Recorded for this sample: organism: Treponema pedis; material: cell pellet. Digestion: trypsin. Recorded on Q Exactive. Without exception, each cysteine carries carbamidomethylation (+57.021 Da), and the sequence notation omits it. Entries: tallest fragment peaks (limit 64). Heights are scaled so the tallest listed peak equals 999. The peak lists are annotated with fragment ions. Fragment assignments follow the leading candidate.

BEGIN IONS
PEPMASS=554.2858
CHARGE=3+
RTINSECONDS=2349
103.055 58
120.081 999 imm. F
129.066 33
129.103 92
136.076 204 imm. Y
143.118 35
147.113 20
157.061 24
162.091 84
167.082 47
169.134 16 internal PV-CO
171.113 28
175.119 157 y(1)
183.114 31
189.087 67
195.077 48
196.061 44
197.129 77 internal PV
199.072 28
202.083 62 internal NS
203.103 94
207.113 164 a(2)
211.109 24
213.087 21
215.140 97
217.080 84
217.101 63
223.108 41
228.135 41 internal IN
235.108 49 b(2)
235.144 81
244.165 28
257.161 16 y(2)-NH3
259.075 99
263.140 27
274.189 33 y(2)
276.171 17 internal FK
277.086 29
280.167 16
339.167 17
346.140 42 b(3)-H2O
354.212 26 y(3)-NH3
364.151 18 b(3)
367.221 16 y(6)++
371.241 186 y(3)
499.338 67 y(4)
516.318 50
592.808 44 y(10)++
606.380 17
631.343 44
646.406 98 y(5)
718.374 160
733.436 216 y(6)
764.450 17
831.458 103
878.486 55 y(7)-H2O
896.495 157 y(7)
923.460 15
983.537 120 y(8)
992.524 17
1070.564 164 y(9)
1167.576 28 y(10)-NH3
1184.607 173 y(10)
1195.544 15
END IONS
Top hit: FSEINSSYSFKPVR (0.99)
Mods: none
Elemental formula: C76H113N19O23
Theoretical neutral mass: 1659.8257 Da
Precursor error: +6.0 ppm
Cleavages seen: 12 of 13
Protein match: Acid phosphatase/vanadium-dependenthaloperoxidase related protein (TPE_2442, S6A4Y4)
Protein positions: 121-134
Precursor neutral mass: 1659.836 Da
Order taken from the database: F1-S2
Likely co-fragmented peptide: EM(ox)ISDELVR, charge 2, m/z 554.27; its peaks: b(2) 277.086, y(4) 516.318, y(5) 631.343, y(6) 718.374, y(7) 831.458